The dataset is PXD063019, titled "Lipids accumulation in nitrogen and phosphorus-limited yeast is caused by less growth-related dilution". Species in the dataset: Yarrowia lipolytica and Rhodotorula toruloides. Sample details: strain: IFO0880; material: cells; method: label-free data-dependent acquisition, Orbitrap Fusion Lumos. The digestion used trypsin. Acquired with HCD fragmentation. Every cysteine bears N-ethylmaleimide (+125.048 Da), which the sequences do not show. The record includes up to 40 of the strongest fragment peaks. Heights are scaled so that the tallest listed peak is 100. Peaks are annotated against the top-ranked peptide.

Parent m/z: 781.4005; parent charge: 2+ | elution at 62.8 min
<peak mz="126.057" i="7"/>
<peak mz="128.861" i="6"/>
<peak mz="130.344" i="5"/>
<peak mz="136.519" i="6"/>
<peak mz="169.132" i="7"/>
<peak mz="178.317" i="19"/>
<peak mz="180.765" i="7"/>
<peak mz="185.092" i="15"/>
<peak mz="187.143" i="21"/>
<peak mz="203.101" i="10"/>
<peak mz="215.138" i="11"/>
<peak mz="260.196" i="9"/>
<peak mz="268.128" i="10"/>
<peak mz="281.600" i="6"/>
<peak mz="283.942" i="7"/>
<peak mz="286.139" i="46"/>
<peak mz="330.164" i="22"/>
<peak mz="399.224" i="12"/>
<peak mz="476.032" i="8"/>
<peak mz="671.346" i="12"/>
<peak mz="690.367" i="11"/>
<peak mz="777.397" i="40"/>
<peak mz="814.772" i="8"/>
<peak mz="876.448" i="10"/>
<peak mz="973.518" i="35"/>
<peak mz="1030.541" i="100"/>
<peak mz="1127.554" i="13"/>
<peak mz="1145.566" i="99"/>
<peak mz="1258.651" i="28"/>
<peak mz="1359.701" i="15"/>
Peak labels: {"260.196": "y2 +LK", "690.367": "y6", "777.397": "y7 +S", "973.518": "y9 +PV", "1030.541": "y10 +G", "1145.566": "y11 +D", "1258.651": "y12 +L", "1359.701": "y13 +T", "203.101": "b2 +TT", "1127.554": "y11-H2O", "671.346": "y13-H2O++", "185.092": "b2-H2O", "286.139": "b3-H2O", "399.224": "b4-H2O", "187.143": "int TL-CO", "215.138": "int TL", "330.164": "int TLD"}
Interpretation: TTTLDGPVSSIDDLK
Confidence: confident
Theoretical neutral mass: 1560.7883 Da; Error: -1.2 ppm; Backbone bonds with an ion: 8 of 14; Observed mass: 1560.786 Da